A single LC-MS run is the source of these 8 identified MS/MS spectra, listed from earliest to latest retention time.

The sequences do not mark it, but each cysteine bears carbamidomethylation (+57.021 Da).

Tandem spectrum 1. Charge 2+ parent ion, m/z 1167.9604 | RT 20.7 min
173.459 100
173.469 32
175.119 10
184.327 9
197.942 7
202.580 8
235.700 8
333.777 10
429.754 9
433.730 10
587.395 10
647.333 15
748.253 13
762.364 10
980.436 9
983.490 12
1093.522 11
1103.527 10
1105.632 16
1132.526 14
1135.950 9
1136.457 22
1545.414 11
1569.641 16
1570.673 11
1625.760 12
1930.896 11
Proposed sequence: GMGTCCVSGCGDIAM(ox)DEENKK, probability 90%
PTMs: oxidation on M15 | Monoisotopic mass: 2333.9055 Da | Share of listed intensity explained: 18% | Backbone bonds with an ion: 5 of 20 | Observed mass: 2333.906 Da
Annotated peaks:
647.333 → y5
748.253 → b7-H2O
762.364 → y6
980.436 → y8
1093.522 → y9
1569.641 → y14

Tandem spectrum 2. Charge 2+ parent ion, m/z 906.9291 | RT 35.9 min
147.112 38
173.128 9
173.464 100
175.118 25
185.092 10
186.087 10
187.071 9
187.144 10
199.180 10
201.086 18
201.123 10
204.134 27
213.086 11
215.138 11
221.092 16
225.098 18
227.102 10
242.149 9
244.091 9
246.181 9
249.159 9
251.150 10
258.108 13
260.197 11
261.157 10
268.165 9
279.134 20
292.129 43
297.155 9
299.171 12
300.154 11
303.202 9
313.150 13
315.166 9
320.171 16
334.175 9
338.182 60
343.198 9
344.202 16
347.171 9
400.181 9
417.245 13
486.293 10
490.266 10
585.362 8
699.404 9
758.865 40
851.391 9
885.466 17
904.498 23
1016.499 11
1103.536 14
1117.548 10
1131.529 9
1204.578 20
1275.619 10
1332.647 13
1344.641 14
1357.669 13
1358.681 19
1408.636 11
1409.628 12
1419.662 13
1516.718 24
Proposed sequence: YGALGTM(ox)AM(ox)GEGGPELVK, probability 98%
PTMs: oxidation on M7 and oxidation on M9 | Monoisotopic mass: 1811.8434 Da | Share of listed intensity explained: 19% | Backbone bonds with an ion: 9 of 17 | Observed mass: 1811.844 Da
Annotated peaks:
147.112 → y1
221.092 → b2
246.181 → y2
292.129 → b3
585.362 → y5
699.404 → y7
885.466 → y9
1103.536 → y11
1344.641 → y14-CH4SO
1408.636 → y14
1409.628 → y14 13C

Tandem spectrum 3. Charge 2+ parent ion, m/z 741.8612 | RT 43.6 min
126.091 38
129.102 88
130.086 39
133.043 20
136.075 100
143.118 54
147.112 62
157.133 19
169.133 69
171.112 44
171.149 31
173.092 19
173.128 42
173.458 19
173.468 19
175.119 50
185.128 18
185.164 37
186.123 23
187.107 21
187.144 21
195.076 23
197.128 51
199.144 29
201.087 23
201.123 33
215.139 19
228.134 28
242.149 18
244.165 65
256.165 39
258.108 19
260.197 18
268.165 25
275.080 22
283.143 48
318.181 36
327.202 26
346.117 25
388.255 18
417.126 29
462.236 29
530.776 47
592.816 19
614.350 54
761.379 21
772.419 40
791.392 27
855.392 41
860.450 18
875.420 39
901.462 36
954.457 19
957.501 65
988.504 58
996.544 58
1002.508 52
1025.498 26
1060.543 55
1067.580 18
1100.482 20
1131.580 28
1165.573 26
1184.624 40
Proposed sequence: LGTGEAVAFDM(ox)IDK, probability 90%
PTMs: oxidation on M11 | Monoisotopic mass: 1481.7072 Da | Share of listed intensity explained: 20% | Backbone bonds with an ion: 5 of 13 | Observed mass: 1481.708 Da
Annotated peaks:
129.102 → y1-H2O
130.086 → y1-NH3
143.118 → a2
147.112 → y1
171.112 → b2
244.165 → a3
791.392 → y7-CH4SO
855.392 → y7
954.457 → y8
1025.498 → y9

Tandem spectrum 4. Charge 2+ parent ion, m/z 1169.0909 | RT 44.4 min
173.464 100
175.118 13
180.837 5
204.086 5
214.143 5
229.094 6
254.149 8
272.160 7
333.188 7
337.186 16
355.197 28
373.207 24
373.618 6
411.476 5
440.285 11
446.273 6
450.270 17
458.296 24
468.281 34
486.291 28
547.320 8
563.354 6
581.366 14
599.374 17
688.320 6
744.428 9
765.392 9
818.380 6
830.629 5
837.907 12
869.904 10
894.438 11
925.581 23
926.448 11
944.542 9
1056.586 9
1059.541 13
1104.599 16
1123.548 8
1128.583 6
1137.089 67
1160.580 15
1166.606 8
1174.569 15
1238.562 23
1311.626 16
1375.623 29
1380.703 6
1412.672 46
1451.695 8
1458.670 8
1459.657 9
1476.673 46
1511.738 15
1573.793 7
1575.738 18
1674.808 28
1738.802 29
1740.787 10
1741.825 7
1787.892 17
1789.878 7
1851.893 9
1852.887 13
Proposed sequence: LGTTIIYVTHDQTEAM(ox)TLGTR, probability 99%
PTMs: oxidation on M16 | Monoisotopic mass: 2336.1682 Da | Share of listed intensity explained: 70% | Backbone bonds with an ion: 15 of 20 | Observed mass: 2336.167 Da
Annotated peaks:
175.118 → y1
254.149 → b3-H2O
272.160 → b3
333.188 → y3
355.197 → b4-H2O
373.207 → b4
446.273 → y4
458.296 → a5
468.281 → b5-H2O
486.291 → b5
547.320 → y5
581.366 → b6-H2O
599.374 → b6
688.320 → y12++
744.428 → b7-H2O
765.392 → y7
837.907 → y15-CH4SO++
869.904 → y15++
894.438 → y8
926.448 → y16++
944.542 → b9-H2O
1059.541 → y10-CH4SO
1123.548 → y10
1137.089 → precursor-CH4SO++
1160.580 → precursor-NH3++
1174.569 → y11-CH4SO
1238.562 → y11
1311.626 → y12-CH4SO
1375.623 → y12
1412.672 → y13-CH4SO
1458.670 → y13-H2O
1459.657 → y13-NH3
1476.673 → y13
1511.738 → y14-CH4SO
1575.738 → y14
1674.808 → y15-CH4SO
1738.802 → y15
1787.892 → y16-CH4SO
1851.893 → y16
1852.887 → y16 13C

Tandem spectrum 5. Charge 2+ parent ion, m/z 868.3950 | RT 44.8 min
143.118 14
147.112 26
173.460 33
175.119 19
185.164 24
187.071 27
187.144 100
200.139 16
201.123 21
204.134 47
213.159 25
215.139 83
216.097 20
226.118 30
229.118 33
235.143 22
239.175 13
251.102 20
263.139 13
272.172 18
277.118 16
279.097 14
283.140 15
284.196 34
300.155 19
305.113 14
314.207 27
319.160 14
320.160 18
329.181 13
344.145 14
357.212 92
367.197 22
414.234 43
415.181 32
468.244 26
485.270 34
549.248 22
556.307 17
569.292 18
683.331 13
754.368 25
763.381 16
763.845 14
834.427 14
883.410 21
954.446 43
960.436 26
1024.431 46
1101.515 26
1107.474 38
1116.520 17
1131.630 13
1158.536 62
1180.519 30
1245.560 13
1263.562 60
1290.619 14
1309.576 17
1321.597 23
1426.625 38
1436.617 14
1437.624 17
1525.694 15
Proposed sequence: ADIDYGFAEANTTYGK, probability 99%
PTMs: none | Monoisotopic mass: 1734.7737 Da | Share of listed intensity explained: 28% | Backbone bonds with an ion: 14 of 15 | Observed mass: 1734.775 Da
Annotated peaks:
147.112 → y1
187.071 → b2
204.134 → y2
300.155 → b3
344.145 → internal-DID
367.197 → y3
415.181 → b4
468.244 → y4
569.292 → y5
683.331 → y6
754.368 → y7
883.410 → y8
954.446 → y9
1101.515 → y10
1158.536 → y11
1321.597 → y12
1436.617 → y13
1437.624 → y13 13C

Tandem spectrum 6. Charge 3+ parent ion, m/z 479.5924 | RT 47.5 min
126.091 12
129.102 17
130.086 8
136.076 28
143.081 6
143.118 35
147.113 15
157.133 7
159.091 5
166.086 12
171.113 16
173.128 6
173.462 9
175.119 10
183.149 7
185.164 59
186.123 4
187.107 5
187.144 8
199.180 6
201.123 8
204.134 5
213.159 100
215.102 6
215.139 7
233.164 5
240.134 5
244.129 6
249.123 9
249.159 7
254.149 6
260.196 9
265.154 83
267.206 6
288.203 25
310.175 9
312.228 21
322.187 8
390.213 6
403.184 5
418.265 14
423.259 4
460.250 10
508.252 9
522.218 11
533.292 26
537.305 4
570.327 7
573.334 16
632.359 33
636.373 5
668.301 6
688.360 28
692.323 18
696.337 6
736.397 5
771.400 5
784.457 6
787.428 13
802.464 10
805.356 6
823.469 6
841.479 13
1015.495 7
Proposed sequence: KDDYLGIVDGTIK, probability 99%
PTMs: none | Monoisotopic mass: 1435.7559 Da | Share of listed intensity explained: 24% | Backbone bonds with an ion: 9 of 12 | Observed mass: 1435.755 Da
Annotated peaks:
129.102 → y1-H2O
130.086 → y1-NH3
136.076 → Y immonium
147.113 → y1
201.123 → y4-NH3++
244.129 → b2
260.196 → y2
418.265 → y4
522.218 → b4
533.292 → y5
632.359 → y6
692.323 → b6
784.457 → y8-H2O
802.464 → y8

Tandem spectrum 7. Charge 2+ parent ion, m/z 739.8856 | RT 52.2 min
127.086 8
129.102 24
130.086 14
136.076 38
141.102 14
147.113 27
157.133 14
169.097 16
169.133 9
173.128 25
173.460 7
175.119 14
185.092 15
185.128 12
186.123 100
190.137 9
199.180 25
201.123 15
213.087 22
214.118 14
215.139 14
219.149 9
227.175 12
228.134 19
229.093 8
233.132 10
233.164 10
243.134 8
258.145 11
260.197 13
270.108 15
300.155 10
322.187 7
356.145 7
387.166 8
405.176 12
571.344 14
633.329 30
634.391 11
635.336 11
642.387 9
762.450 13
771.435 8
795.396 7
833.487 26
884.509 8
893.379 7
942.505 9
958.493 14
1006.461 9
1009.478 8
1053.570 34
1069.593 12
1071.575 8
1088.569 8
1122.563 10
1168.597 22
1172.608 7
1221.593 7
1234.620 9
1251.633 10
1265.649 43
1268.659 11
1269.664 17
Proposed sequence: NVPDGYAQNFLIK, probability 99%
PTMs: none | Monoisotopic mass: 1477.7565 Da | Share of listed intensity explained: 43% | Backbone bonds with an ion: 8 of 12 | Observed mass: 1477.757 Da
Annotated peaks:
129.102 → y1-H2O
130.086 → y1-NH3
136.076 → Y immonium
147.113 → y1
186.123 → a2
214.118 → b2
260.197 → y2
270.108 → internal-PDG
633.329 → y11++
634.391 → y5
762.450 → y6
833.487 → y7
1053.570 → y9
1168.597 → y10
1265.649 → y11

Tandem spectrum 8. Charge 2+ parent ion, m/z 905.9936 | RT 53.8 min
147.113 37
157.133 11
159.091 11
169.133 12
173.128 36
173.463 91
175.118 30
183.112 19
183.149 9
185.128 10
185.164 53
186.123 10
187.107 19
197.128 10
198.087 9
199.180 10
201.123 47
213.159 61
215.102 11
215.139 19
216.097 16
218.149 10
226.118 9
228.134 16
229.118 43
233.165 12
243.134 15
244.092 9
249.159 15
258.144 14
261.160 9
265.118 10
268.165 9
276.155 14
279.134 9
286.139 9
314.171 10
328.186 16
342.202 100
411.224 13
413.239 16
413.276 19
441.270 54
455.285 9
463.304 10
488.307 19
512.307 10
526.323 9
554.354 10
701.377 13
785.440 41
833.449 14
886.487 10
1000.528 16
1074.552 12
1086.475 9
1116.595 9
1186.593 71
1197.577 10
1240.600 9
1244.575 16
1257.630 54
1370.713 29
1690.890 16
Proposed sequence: LVEVIAGLNTPDEVVDK, probability 90%
PTMs: none | Monoisotopic mass: 1809.9724 Da | Share of listed intensity explained: 40% | Backbone bonds with an ion: 6 of 16 | Observed mass: 1809.973 Da
Annotated peaks:
147.113 → y1
185.164 → a2
213.159 → b2
314.171 → internal-VVD
328.186 → internal-VEV
342.202 → b3
413.239 → internal-EVIA
413.276 → a4
441.270 → b4
554.354 → b5
1186.593 → y11
1240.600 → y12-NH3
1257.630 → y12
1370.713 → y13

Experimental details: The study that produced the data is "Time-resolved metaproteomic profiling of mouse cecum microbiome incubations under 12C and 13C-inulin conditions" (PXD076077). Proteins were cut into peptides with trypsin. These are HCD spectra acquired on Orbitrap Fusion.